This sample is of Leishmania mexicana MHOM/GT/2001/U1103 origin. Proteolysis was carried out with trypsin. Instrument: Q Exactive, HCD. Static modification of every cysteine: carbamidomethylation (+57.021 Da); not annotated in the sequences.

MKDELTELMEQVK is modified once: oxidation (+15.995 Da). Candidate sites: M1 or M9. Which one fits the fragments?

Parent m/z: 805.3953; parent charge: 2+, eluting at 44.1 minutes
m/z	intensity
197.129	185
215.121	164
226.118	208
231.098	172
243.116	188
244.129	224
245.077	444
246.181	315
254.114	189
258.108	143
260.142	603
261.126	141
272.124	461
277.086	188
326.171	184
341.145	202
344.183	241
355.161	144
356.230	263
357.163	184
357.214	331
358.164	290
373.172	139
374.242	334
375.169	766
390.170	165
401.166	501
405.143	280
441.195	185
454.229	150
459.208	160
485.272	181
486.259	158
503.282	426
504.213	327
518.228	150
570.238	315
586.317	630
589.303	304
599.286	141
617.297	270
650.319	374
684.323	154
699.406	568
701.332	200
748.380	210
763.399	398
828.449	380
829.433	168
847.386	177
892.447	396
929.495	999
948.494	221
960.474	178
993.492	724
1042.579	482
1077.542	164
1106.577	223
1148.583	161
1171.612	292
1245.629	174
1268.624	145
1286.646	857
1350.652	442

The assignment to M9 agrees with b2+ at 260.142, b3+ at 375.169 and y8+ at 993.492, while the assignment to M1 does not. The modification is located at M9, i.e. MKDELTELM(ox)EQVK.

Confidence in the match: 99%
Annotated peaks: 246.181 y2+, 374.242 y3+, 503.282 y4+, 650.319 y5+, 763.399 y6+, 892.447 y7+, 993.492 y8+, 1106.577 y9+, 1350.652 y11+, 260.142 b2+, 375.169 b3+, 504.213 b4+, 617.297 b5+, 847.386 b7+, 960.474 b8+, 356.230 y3-H2O+, 357.214 y3-NH3+, 485.272 y4-H2O+, 486.259 y4-NH3+, 586.317 y5-CH4SO+, 699.406 y6-CH4SO+, 828.449 y7-CH4SO+, 929.495 y8-CH4SO+, 1042.579 y9-CH4SO+, 1286.646 y11-CH4SO+, 243.116 b2-NH3+, 357.163 b3-H2O+, 599.286 b5-H2O+, 589.303 a5+, 326.171 int. ELT-H2O, 344.183 int. ELT, 355.161 int. KDE-H2O, 358.164 int. DEL, 373.172 int. KDE, 390.170 int. ELM(ox), 405.143 int. M(ox)EQ, 459.208 int. DELT, 518.228 int. LM(ox)EQ
Probable co-eluting peptide: DSYPAESLGQLSSEK [z=2] - 748.380 y7+, 948.494 y9+, 1077.542 y10+, 1148.583 y11+, 1245.629 y12+